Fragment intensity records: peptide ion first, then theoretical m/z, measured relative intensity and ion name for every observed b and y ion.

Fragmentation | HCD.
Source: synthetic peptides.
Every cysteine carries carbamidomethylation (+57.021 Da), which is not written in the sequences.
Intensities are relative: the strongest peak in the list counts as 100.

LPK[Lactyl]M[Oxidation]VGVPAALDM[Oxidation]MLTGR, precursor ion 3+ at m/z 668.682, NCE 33
picco 175.1190 int. 41.3 y1 | picco 211.1441 int. 8.8 b2 |
picco 232.1404 int. 19.3 y2 | picco 279.6514 int. 6.0 b4++ |
picco 329.1856 int. 11.3 b5++ | picco 333.1881 int. 38.7 y3 |
picco 357.6964 int. 15.4 b6++ | picco 411.2602 int. 10.5 b3 |
picco 446.2722 int. 40.2 y4 | picco 455.7570 int. 8.5 b8++ |
picco 526.7941 int. 5.7 b10++ | picco 558.2956 int. 27.0 b4 |
picco 577.3126 int. 37.4 y5 | picco 596.2966 int. 23.5 y11++ |
picco 657.3640 int. 14.0 b5 | picco 714.3855 int. 39.3 b6 |
picco 724.3480 int. 24.7 y6 | picco 813.4539 int. 100.0 b7 |
picco 839.3750 int. 60.1 y7 | picco 952.4590 int. 23.2 y8 |
picco 981.5438 int. 19.3 b9 | picco 1023.4962 int. 22.2 y9 |
picco 1052.5809 int. 13.0 b10 | picco 1094.5333 int. 18.2 y10 |
picco 1191.5861 int. 17.1 y11

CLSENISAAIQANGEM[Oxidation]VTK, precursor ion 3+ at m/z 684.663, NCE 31
picco 147.1128 int. 100.0 y1 | picco 248.1605 int. 21.4 y2 |
picco 312.1571 int. 26.2 y5++ | picco 347.2289 int. 6.4 y3 |
picco 361.1540 int. 4.2 b3 | picco 490.1966 int. 1.4 b4 |
picco 494.2643 int. 28.0 y4 | picco 553.7792 int. 9.4 y10++ |
picco 589.2977 int. 8.6 y11++ | picco 623.3069 int. 15.7 y5 |
picco 668.3323 int. 23.5 y13++ | picco 680.3284 int. 27.9 y6 |
picco 794.3713 int. 34.1 y7 | picco 846.4171 int. 22.0 y16++ |
picco 865.4084 int. 78.2 y8 | picco 875.3928 int. 1.2 b8 |
picco 946.4299 int. 7.1 b9 | picco 993.4670 int. 25.4 y9 |
picco 1106.5510 int. 7.9 y10 | picco 1177.5881 int. 4.8 y11

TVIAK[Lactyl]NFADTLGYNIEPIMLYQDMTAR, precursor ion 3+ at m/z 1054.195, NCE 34
picco 175.1190 int. 67.0 y1 | picco 201.1234 int. 36.4 b2 |
picco 314.2074 int. 21.1 b3 | picco 385.2445 int. 14.1 b4 |
picco 478.2442 int. 16.6 y4 | picco 585.3607 int. 93.3 b5 |
picco 721.3298 int. 13.9 y6 | picco 884.3931 int. 38.1 y7 |
picco 997.4772 int. 43.6 y8 | picco 1032.5360 int. 100.0 b9 |
picco 1082.5533 int. 14.7 b19++ | picco 1128.5176 int. 37.5 y9 |
picco 1288.6116 int. 30.4 y22++ | picco 1303.6892 int. 15.2 b12 |
picco 1338.6544 int. 80.2 y11 | picco 1467.6970 int. 27.4 y12

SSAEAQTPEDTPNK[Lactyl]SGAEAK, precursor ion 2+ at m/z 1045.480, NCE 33
picco 147.1128 int. 9.4 y1 | picco 175.0713 int. 4.4 b2 |
picco 218.1499 int. 15.3 y2 | picco 246.1084 int. 9.8 b3 |
picco 375.1510 int. 17.7 b4 | picco 446.1881 int. 13.3 b5 |
picco 475.2511 int. 8.2 y5 | picco 562.2831 int. 19.0 y6 |
picco 574.2467 int. 5.9 b6 | picco 675.2944 int. 9.4 b7 |
picco 762.3992 int. 12.0 y7 | picco 973.4949 int. 57.0 y9 |
picco 1074.5426 int. 23.8 y10 | picco 1189.5696 int. 8.0 y11 |
picco 1415.6649 int. 100.0 y13 | picco 1516.7125 int. 19.4 y14

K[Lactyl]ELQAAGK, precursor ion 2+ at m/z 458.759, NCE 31
picco 147.1128 int. 27.8 y1 | picco 204.1343 int. 58.4 y2 |
picco 275.1714 int. 39.2 y3 | picco 286.1579 int. 2.6 b4++ |
picco 294.1792 int. 0.6 y6++ | picco 321.6765 int. 1.0 b5++ |
picco 330.1660 int. 57.9 b2 | picco 346.2085 int. 47.7 y4 |
picco 358.7005 int. 0.1 y7++ | picco 443.2500 int. 23.6 b3 |
picco 474.2671 int. 23.6 y5 | picco 571.3086 int. 6.9 b4 |
picco 587.3511 int. 100.0 y6 | picco 642.3457 int. 8.8 b5 |
picco 713.3828 int. 3.3 b6 | picco 716.3937 int. 49.8 y7 |
picco 770.4043 int. 1.4 b7

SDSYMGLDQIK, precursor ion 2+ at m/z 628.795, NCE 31
picco 147.1128 int. 22.0 y1 | picco 203.0663 int. 66.7 b2 |
picco 260.1969 int. 11.9 y2 | picco 290.0983 int. 45.0 b3 |
picco 337.1976 int. 0.7 y6++ | picco 388.2554 int. 13.1 y3 |
picco 402.7178 int. 2.9 y7++ | picco 453.1616 int. 6.7 b4 |
picco 484.2495 int. 0.8 y8++ | picco 503.2824 int. 18.4 y4 |
picco 584.2021 int. 3.1 b5 | picco 616.3665 int. 10.0 y5 |
picco 641.2236 int. 0.8 b6 | picco 673.3879 int. 100.0 y6 |
picco 754.3076 int. 0.9 b7 | picco 804.4284 int. 79.8 y7 |
picco 869.3345 int. 0.2 b8 | picco 967.4918 int. 19.7 y8 |
picco 997.3931 int. 0.2 b9 | picco 1054.5238 int. 21.9 y9 |
picco 1110.4772 int. 0.8 b10 | picco 1169.5507 int. 1.4 y10

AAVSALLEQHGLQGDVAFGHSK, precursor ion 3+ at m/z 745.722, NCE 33
picco 143.0815 int. 56.8 b2 | picco 147.1128 int. 6.8 y1 |
picco 234.1448 int. 15.6 y2 | picco 242.1499 int. 32.7 b3 |
picco 329.1819 int. 19.8 b4 | picco 371.2037 int. 23.4 y3 |
picco 373.2032 int. 2.8 y7++ | picco 400.2191 int. 17.0 b5 |
picco 428.2252 int. 44.0 y4 | picco 459.2274 int. 2.3 y9++ |
picco 513.3031 int. 12.7 b6 | picco 575.2936 int. 39.3 y5 |
picco 626.3872 int. 2.4 b7 | picco 646.3307 int. 40.2 y6 |
picco 676.8389 int. 41.9 y13++ | picco 740.8682 int. 8.3 y14++ |
picco 745.3992 int. 35.2 y7 | picco 745.8835 int. 4.2 b15++ |
picco 755.4298 int. 1.9 b8 | picco 805.3895 int. 29.6 y15++ |
picco 860.4261 int. 10.5 y8 | picco 861.9315 int. 69.8 y16++ |
picco 917.4476 int. 54.2 y9 | picco 918.4736 int. 68.6 y17++ |
picco 953.9921 int. 46.3 y18++ | picco 997.5081 int. 100.0 y19++ |
picco 1045.5061 int. 28.7 y10 | picco 1047.0424 int. 24.9 y20++ |
picco 1077.5687 int. 12.7 b11 | picco 1158.5902 int. 18.0 y11 |
picco 1190.6528 int. 6.3 b12 | picco 1215.6117 int. 76.2 y12 |
picco 1352.6705 int. 41.4 y13 | picco 1480.7291 int. 8.6 y14 |
picco 1609.7717 int. 6.5 y15

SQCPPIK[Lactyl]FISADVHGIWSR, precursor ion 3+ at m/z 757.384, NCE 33
picco 175.1190 int. 12.9 y1 | picco 216.0979 int. 51.9 b2 |
picco 262.1510 int. 2.4 y2 | picco 378.2010 int. 11.7 y6++ |
picco 427.7352 int. 7.2 y7++ | picco 448.2303 int. 9.9 y3 |
picco 520.7672 int. 1.2 y9++ | picco 561.3143 int. 3.6 y4 |
picco 564.2833 int. 4.3 y10++ | picco 618.3358 int. 28.4 y5 |
picco 620.8253 int. 2.2 y11++ | picco 694.3595 int. 5.7 y12++ |
picco 755.3947 int. 14.1 y6 | picco 794.4175 int. 12.0 y13++ |
picco 850.9596 int. 2.8 y14++ | picco 854.4631 int. 15.4 y7 |
picco 899.4860 int. 21.4 y15++ | picco 911.9614 int. 3.1 b16++ |
picco 948.0123 int. 100.0 y16++ | picco 969.4901 int. 10.7 y8 |
picco 1040.5272 int. 10.9 y9 | picco 1127.5592 int. 36.2 y10 |
picco 1240.6433 int. 23.0 y11 | picco 1387.7117 int. 25.6 y12 |
picco 1587.8278 int. 10.7 y13 | picco 1700.9119 int. 2.2 y14 |
picco 1797.9646 int. 4.3 y15

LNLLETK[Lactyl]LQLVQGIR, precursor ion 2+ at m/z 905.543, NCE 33
picco 175.1190 int. 25.5 y1 | picco 228.1343 int. 100.0 b2 |
picco 288.2030 int. 3.4 y2 | picco 341.2183 int. 57.4 b3 |
picco 345.2245 int. 20.8 y3 | picco 454.3024 int. 5.6 b4 |
picco 473.2831 int. 27.1 y4 | picco 572.3515 int. 23.4 y5 |
picco 583.3450 int. 2.6 b5 | picco 684.3926 int. 2.2 b6 |
picco 685.4355 int. 26.2 y6 | picco 813.4941 int. 45.5 y7 |
picco 884.5088 int. 4.1 b7 | picco 926.5782 int. 54.9 y8 |
picco 997.5928 int. 2.2 b8 | picco 1125.6514 int. 1.6 b9 |
picco 1126.6942 int. 32.8 y9 | picco 1227.7419 int. 60.2 y10 |
picco 1238.7355 int. 1.3 b10 | picco 1356.7845 int. 71.9 y11 |
picco 1469.8687 int. 24.5 y12 | picco 1582.9526 int. 5.6 y13

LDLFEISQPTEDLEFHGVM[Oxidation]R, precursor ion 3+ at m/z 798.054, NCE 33
picco 175.1190 int. 23.1 y1 | picco 229.1183 int. 43.5 b2 |
picco 322.1544 int. 6.5 y2 | picco 342.2024 int. 26.8 b3 |
picco 446.2107 int. 2.5 y7++ | picco 478.2442 int. 22.4 y4 |
picco 502.7527 int. 3.5 y8++ | picco 615.3032 int. 22.4 y5 |
picco 618.3134 int. 17.9 b5 | picco 624.7875 int. 6.2 y10++ |
picco 675.3113 int. 6.4 y11++ | picco 723.8377 int. 100.0 y12++ |
picco 731.3974 int. 2.8 b6 | picco 762.3716 int. 23.1 y6 |
picco 831.3831 int. 16.6 y14++ | picco 887.9250 int. 8.9 y15++ |
picco 891.4141 int. 17.5 y7 | picco 946.4880 int. 13.7 b8 |
picco 952.4464 int. 3.7 y16++ | picco 1004.4982 int. 15.0 y8 |
picco 1025.9806 int. 5.7 y17++ | picco 1119.5251 int. 23.9 y9 |
picco 1248.5677 int. 8.5 y10 | picco 1349.6155 int. 12.8 y11 |
picco 1446.6682 int. 56.3 y12

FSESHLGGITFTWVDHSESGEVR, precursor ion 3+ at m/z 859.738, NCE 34
picco 175.1190 int. 100.0 y1 | picco 274.1874 int. 36.2 y2 |
picco 450.7121 int. 22.5 y8++ | picco 460.2514 int. 10.6 y4 |
picco 547.2834 int. 19.3 y5 | picco 588.2413 int. 15.8 b5 |
picco 650.7994 int. 15.6 y11++ | picco 676.3260 int. 19.9 y6 |
picco 701.3233 int. 19.3 y12++ | picco 701.3253 int. 19.3 b6 |
picco 763.3581 int. 55.7 y7 | picco 815.3682 int. 10.2 b8 |
picco 825.3813 int. 18.6 y14++ | picco 900.4170 int. 63.1 y8 |
picco 910.4341 int. 22.9 y16++ | picco 928.4523 int. 17.7 b9 |
picco 938.9448 int. 19.3 y17++ | picco 995.4869 int. 15.5 y18++ |
picco 1015.4439 int. 77.0 y9 | picco 1029.5000 int. 11.1 b10 |
picco 1114.5123 int. 39.2 y10 | picco 1277.6161 int. 21.1 b12 |
picco 1300.5917 int. 24.2 y11 | picco 1401.6393 int. 15.6 y12

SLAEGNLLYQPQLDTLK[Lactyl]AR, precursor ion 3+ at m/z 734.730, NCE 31
picco 175.1190 int. 24.6 y1 | picco 201.1234 int. 47.4 b2 |
picco 246.1561 int. 13.6 y2 | picco 272.1605 int. 16.9 b3 |
picco 401.2031 int. 4.7 b4 | picco 446.2722 int. 23.8 y3 |
picco 508.7904 int. 3.1 y8++ | picco 557.3168 int. 49.8 y9++ |
picco 559.3562 int. 16.4 y4 | picco 572.2675 int. 10.1 b6 |
picco 621.3461 int. 3.9 y10++ | picco 660.4039 int. 42.5 y5 |
picco 685.3515 int. 20.8 b7 | picco 775.4308 int. 77.7 y6 |
picco 798.4356 int. 12.4 b8 | picco 888.5149 int. 64.4 y7 |
picco 961.4989 int. 6.1 b9 | picco 1016.5735 int. 8.1 y8 |
picco 1089.5575 int. 9.4 b10 | picco 1113.6262 int. 100.0 y9 |
picco 1241.6848 int. 6.4 y10 | picco 1314.6688 int. 3.2 b12 |
picco 1404.7482 int. 14.8 y11 | picco 1517.8323 int. 2.7 y12 |
picco 1542.7799 int. 1.8 b14